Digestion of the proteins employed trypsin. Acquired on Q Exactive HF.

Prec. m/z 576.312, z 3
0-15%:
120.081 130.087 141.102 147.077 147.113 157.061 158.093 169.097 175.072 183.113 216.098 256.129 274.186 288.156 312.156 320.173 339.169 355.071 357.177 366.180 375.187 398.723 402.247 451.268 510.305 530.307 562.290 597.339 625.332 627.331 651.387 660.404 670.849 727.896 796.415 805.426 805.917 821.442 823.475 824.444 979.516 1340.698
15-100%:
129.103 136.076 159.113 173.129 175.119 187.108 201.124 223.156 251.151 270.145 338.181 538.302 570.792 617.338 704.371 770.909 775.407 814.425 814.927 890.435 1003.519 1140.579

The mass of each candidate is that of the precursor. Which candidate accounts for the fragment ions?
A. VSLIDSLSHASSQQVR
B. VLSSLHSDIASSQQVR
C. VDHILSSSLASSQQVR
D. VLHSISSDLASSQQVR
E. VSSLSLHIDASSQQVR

E = VSSLSLHIDASSQQVR. Matched b and y ions per candidate: 10 for A, 11 for B, 8 for C, 9 for D and 17 for E.

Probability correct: 99%
Fragment ions:
y1 175.119
y2 274.186
y3 402.247
y4 530.307
y5 617.338
y6 704.371
y7 775.407
y8 890.435
y9 1003.519
y10 1140.579
y10(2+) 570.792
y11(2+) 627.331
y12 1340.698
y12(2+) 670.849
y14(2+) 770.909
y15(2+) 814.425
b2 187.108
y1-17 158.093
y15-18(2+) 805.426
y15-17(2+) 805.917
b2-18 169.097
b3-18 256.129
a2 159.113
int(SS-28) 147.077
int(SS-18) 157.061
int(SL-28) 173.129
int(SS) 175.072
int(SL-18) 183.113
int(SL) 201.124
int(SQ) 216.098
int(LH-28) 223.156
int(LH) 251.151
int(SSL-18) 270.145
int(SSL) 288.156
int(SLH-18) 320.173
int(SLH) 338.181
int(HID) 366.180
int(SSLS) 375.187
int(LSLH) 451.268
y15(2+) iso1 814.927